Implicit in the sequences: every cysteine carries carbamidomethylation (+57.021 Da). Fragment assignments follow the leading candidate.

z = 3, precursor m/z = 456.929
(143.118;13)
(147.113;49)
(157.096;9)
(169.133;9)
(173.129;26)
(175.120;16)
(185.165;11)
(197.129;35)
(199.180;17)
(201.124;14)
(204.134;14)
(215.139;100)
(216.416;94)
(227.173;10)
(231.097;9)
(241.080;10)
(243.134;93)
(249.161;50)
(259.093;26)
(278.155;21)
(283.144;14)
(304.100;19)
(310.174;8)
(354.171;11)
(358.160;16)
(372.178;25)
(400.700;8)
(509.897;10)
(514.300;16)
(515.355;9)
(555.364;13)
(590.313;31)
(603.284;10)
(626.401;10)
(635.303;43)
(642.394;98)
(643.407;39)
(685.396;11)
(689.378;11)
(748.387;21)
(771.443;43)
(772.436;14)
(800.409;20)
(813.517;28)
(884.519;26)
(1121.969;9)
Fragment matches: 147.113 [y1 +K]; 642.394 [y5]; 771.443 [y6 +E]; 884.519 [y7 +I]; 243.134 [b2 +IE]; 372.178 [b3 +E]; 354.171 [b3-H2O]; 215.139 [a2]
Best hit: IEEIIEPLREK (prob. 99%)
Mods: none
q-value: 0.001
Protein: UDP-glucuronic acid decarboxylase 1 (UXS1, A0AAA9T394)
Position in protein: 55-65
Measured neutral mass: 1367.765 Da
Residues whose order the peaks leave open: I1-E2, P7-E10

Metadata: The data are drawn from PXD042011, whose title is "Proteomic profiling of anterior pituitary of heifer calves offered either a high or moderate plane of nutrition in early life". The biological source of the sample is Bos taurus. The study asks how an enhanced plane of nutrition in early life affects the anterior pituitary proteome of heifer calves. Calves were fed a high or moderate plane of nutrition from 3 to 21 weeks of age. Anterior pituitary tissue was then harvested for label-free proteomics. Frozen pituitary tissue was bead-homogenised and the protein extracted, then digested with the PreOmics iST kit. Label-free LC-MS/MS used an M-Class UPLC coupled to a Q Exactive HF-X in random order. Proteins were quantified with MaxQuant. Recorded for this sample: material: anterior pituitary; time: 21 weeks of age. Protein cleavage by trypsin. The technique used to fragment the peptides was HCD.